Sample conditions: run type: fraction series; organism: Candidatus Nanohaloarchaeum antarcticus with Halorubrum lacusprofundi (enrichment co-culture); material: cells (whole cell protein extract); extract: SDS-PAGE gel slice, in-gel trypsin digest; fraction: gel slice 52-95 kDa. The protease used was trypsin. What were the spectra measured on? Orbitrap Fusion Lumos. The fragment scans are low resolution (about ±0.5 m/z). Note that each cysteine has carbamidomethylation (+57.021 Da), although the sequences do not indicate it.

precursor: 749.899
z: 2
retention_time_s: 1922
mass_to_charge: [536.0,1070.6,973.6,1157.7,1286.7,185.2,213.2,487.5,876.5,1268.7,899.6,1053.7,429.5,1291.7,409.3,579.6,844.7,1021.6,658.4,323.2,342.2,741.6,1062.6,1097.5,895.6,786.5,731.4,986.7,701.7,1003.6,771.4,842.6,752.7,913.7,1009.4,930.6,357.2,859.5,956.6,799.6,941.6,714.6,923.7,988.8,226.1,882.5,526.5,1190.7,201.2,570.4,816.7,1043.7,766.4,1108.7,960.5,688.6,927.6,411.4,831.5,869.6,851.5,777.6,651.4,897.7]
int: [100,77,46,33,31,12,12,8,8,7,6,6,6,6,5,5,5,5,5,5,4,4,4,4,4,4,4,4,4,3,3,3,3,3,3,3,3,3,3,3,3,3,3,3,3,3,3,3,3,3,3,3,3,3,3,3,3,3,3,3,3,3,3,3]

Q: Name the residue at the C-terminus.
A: Arginine (R).

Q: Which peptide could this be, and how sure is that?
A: VLESPPEPIQSFR (confidence 99%)

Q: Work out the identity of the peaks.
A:
409.3: y3
876.5: y7
973.6: y8
487.5: y8++
1070.6: y9
536.0: y9++
1157.7: y10
1286.7: y11
213.2: b2
342.2: b3
526.5: b5
859.5: y7-NH3
1053.7: y9-NH3
1268.7: y11-H2O
411.4: b4-H2O
831.5: b8-H2O
185.2: a2
1062.6: a10

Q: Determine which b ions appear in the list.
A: b2, b3 and b5.